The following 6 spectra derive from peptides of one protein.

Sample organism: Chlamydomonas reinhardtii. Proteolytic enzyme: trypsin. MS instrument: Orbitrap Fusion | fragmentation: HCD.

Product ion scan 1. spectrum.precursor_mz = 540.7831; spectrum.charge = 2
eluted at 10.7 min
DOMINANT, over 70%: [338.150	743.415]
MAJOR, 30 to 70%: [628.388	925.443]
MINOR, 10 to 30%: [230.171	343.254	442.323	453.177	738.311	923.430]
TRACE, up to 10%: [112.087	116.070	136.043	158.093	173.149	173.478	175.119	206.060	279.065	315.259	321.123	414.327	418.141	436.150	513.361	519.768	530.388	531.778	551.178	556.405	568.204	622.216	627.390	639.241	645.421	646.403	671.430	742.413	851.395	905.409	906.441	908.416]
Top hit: (tmt)-LVADDM(diox)R
Assignment confidence: highly likely, 90%
Runners-up: none close
Assigned peaks:
ion	m/z
y1	175.12
y2	338.15
y3	453.18
y4	568.20
y5	639.24
y6	738.31
b1	343.25
b2	442.32
b3	513.36
b4	628.39
b5	743.42
b6	906.44
y1-NH3	158.09
y2-NH3	321.12
y3-NH3	436.15
y4-NH3	551.18
y5-NH3	622.22
a1	315.26
a2	414.33
precursor-H2O++	531.78
internal-DM(diox)	279.07
immonium R-NH3	112.09
tag ion	230.17

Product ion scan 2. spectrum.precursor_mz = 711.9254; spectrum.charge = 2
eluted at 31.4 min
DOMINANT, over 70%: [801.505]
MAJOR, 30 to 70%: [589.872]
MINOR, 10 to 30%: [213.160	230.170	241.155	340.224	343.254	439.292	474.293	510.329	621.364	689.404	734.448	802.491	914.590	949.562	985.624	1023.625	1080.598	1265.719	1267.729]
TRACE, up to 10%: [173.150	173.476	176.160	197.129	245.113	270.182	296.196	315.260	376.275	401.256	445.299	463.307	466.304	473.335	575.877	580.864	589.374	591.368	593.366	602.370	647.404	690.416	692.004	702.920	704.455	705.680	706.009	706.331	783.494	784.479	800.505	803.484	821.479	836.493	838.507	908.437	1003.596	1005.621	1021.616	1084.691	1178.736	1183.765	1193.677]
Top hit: (tmt)-LMFLSK(tmt)PE
Assignment confidence: almost certain, 99%
Runners-up: none close
Assigned peaks:
ion	m/z
y2	245.11
y3	602.37
y4	689.40
y5	802.49
y6	949.56
y7	1080.60
b1	343.25
b2	474.29
b3	621.36
b4	734.45
b5	821.48
b6	1178.74
b6++	589.87
y5-H2O	784.48
b6-H2O++	580.86
a1	315.26
a3	593.37
precursor-H2O++	702.92
tag ion	230.17

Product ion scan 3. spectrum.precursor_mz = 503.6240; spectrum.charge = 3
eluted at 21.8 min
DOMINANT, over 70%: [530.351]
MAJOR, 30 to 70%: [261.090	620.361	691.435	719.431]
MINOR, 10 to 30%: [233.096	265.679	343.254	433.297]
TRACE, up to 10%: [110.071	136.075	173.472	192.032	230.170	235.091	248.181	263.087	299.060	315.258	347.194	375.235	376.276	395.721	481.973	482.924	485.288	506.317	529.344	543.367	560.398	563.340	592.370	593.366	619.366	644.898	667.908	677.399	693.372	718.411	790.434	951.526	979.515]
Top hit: (tmt)-IYGGVPM(diox)PGK(tmt)
Assignment confidence: highly likely, 90%
Runners-up: none close
Assigned peaks:
ion	m/z
y1	376.28
y2	433.30
y3	530.35
y3++	265.68
y4++	347.19
y5	790.43
y5++	395.72
b1	343.25
b2	506.32
b3	563.34
b4	620.36
b5	719.43
b7	979.52
a1	315.26
a4	592.37
a5	691.44
internal-PM(diox)-CO	233.10
internal-PM(diox)	261.09
immonium Y	136.08
tag ion	230.17

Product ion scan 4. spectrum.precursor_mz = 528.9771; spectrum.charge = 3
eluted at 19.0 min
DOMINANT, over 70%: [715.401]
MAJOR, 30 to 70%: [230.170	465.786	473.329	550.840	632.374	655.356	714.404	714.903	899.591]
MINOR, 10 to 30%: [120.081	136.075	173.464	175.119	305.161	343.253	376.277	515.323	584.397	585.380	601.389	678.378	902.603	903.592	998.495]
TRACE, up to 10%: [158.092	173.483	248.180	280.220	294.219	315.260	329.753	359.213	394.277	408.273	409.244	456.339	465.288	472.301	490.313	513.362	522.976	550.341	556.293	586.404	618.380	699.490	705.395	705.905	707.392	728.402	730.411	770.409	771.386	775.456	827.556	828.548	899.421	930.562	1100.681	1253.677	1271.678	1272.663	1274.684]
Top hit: (tmt)-K(tmt)VEDVAYFR
Assignment confidence: almost certain, 99%
Runners-up: none close
Assigned peaks:
ion	m/z
y1	175.12
y4	556.29
y5	655.36
y7	899.42
y8	998.50
b1++	294.22
b3++	408.27
b4	930.56
b4++	465.79
b5++	515.32
b6	1100.68
b6++	550.84
b7++	632.37
b8++	705.91
y1-NH3	158.09
y2-NH3	305.16
precursor-H2O+++	522.98
immonium F	120.08
immonium Y	136.08
tag ion	230.17

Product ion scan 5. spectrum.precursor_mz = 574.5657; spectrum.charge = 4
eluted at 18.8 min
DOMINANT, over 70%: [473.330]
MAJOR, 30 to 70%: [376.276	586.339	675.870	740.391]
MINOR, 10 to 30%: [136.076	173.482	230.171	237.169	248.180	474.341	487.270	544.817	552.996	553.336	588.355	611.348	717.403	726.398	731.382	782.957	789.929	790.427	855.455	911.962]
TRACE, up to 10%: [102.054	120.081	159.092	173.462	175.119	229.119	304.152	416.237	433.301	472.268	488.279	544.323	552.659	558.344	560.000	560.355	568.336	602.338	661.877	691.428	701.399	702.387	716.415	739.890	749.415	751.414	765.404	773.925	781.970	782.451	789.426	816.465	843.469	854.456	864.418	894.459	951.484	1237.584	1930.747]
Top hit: (tmt)-ADAVYDK(tmt)EEVEDPK(tmt)
Assignment confidence: almost certain, 99%
Runners-up: none close
Assigned peaks:
ion	m/z
y1	376.28
y2	473.33
y2++	237.17
y3	588.36
y4	717.40
y5	816.47
y8++	716.42
y9++	773.93
y10++	855.46
b2	416.24
b3	487.27
b4	586.34
b5	749.42
b6	864.42
b7++	611.35
b8++	675.87
b9++	740.39
b10++	789.93
b11++	854.46
b12++	911.96
y9-NH3++	765.40
b4-H2O	568.34
b5-H2O	731.38
b7-H2O++	602.34
b13-H2O++	951.48
a4	558.34
internal-EV	229.12
immonium E	102.05
immonium Y	136.08
tag ion	230.17
b10++ iso1	790.43

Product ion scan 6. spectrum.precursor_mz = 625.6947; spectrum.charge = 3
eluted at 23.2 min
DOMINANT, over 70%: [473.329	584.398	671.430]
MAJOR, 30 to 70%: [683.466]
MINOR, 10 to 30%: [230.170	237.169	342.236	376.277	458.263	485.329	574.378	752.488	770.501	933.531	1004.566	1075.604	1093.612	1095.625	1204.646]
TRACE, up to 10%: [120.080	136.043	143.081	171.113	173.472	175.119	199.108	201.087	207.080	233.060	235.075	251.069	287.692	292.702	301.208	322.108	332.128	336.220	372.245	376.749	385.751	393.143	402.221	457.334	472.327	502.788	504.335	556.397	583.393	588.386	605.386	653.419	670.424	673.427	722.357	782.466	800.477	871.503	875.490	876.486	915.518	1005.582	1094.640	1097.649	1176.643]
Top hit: (tmt)-AALVVSM(diox)AAEPTPK(tmt)
Assignment confidence: highly likely, 90%
Runners-up: none close
Assigned peaks:
ion	m/z
y1	376.28
y2	473.33
y2++	237.17
y3	574.38
y3++	287.69
y4	671.43
y4++	336.22
y5	800.48
y6	871.50
b1	301.21
b2	372.25
b3	485.33
b4	584.40
b5	683.47
b6	770.50
b7	933.53
b8	1004.57
b9	1075.60
b10	1204.65
y4-H2O	653.42
y5-H2O	782.47
b6-H2O	752.49
b7-H2O	915.52
a3	457.33
internal-AA	143.08
internal-PT-CO	171.11
internal-PT	199.11
internal-AE	201.09
internal-M(diox)A-CO	207.08
internal-SM(diox)-H2O	233.06
internal-M(diox)A	235.08
internal-SM(diox)	251.07
internal-SM(diox)A	322.11
internal-SM(diox)AA	393.14
tag ion	230.17

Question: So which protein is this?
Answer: Fungal lipase-type domain-containing protein (CHLRE_09g390615v5, A0A2K3DE56).

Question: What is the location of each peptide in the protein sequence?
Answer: ADAVYDKEEVEDPK (135-148), AALVVSMAAEPTPK (149-162), KVEDVAYFR (165-173), IYGGVPMPGK (283-292), LVADDMR (357-363), LMFLSKPE (426-433).

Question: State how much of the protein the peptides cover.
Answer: 62 of 483 residues; coverage 13%.